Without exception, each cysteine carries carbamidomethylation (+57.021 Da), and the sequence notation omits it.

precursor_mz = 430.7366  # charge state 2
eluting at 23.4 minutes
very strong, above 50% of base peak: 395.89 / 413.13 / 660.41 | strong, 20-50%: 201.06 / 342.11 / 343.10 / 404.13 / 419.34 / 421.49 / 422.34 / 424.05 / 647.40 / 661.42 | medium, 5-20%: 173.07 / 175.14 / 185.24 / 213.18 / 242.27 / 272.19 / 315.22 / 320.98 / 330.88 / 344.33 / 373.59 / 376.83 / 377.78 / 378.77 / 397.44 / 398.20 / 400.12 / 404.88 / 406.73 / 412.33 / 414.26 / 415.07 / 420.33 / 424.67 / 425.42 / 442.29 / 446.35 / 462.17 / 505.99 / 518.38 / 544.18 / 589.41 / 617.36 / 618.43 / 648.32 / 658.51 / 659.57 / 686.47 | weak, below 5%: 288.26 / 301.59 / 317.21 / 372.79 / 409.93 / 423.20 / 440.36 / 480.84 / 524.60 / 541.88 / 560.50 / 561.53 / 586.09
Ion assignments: 173.07 a(2), 175.14 y(1), 201.06 b(2), 272.19 b(3), 288.26 y(2), 315.22 a(4), 419.34 y(3), 420.33 y(3)+i, 421.49 p-H2O²⁺, 442.29 b(5), 518.38 y(4), 589.41 y(5), 660.41 y(6), 661.42 y(6)+i, 686.47 b(7)
Top candidate: AEAAVMIR
P(correct): 99%
PTMs: none
Chemical formula: C36H65N11O11S
Monoisotopic mass: 859.4586 Da
Precursor error: +0.1 ppm
Share of listed intensity explained: 31%
Bonds covered: 6 of 7
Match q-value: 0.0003
Protein's organism: Eubacterium limosum
Stretches of unproven order: A1-E2

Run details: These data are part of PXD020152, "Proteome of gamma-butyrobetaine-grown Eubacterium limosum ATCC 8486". Taxon: Eubacterium limosum. Sample details: strain: ATCC 8486; genome: CP019962.1; material: cells; treatment: gamma-butyrobetaine as growth substrate; dose: 50 mM; medium: defined anaerobic low salt medium. Protein digestion was performed with trypsin. The spectra were recorded on Orbitrap Fusion. Fragment masses are of low resolution, good to about 0.5 m/z.